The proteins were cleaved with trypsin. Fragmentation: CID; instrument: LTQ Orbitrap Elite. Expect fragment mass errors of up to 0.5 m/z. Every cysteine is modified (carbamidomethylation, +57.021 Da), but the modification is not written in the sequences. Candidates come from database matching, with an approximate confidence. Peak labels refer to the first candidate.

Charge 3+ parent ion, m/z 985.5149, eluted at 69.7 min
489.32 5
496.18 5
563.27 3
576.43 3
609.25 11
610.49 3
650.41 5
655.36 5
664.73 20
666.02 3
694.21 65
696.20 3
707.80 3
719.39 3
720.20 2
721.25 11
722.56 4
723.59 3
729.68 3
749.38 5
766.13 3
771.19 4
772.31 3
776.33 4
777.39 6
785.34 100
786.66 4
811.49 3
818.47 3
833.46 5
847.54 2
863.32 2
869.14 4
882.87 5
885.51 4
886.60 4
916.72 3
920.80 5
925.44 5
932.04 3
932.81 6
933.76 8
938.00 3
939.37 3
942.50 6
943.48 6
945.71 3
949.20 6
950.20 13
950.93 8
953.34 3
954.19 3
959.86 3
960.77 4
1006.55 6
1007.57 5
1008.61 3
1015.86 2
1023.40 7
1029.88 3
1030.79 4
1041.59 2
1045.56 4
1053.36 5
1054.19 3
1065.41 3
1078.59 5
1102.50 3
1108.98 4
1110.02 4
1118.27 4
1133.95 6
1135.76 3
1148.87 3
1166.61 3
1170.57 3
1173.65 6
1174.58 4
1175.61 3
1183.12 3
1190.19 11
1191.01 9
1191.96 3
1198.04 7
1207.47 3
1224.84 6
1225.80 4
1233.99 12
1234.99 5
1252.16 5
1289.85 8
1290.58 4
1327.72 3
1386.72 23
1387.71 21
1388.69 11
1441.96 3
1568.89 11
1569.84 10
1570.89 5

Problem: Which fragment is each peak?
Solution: 489.32 y4; 576.43 y5 +S; 885.51 y8 +PVL; 942.50 y9 +G; 1289.85 y12 +PSY; 1386.72 y13 +P; 694.21 y13++; 496.18 b4; 609.25 b5 +L; 1006.55 b8 +LQR; 1327.72 b11 +PSH; 664.73 b11++; 721.25 b12++ +L; 1568.89 b13 +Q; 785.34 b13++; 1190.19 b21++; 1233.99 b22++ +S; 1387.71 y13 isotope; 1569.84 b13 isotope

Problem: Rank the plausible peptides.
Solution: (-17.03)-QQQQLLQRPSHLQPPSYGPVLSPMNK - 99%

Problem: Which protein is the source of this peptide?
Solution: Tumor protein p73 (TP73, O15350), residues 391 to 416.

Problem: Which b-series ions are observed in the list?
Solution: b4, b5, b8, b11, b12, b13, b21 and b22.

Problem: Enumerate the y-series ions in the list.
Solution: y4, y5, y8, y9, y12 and y13.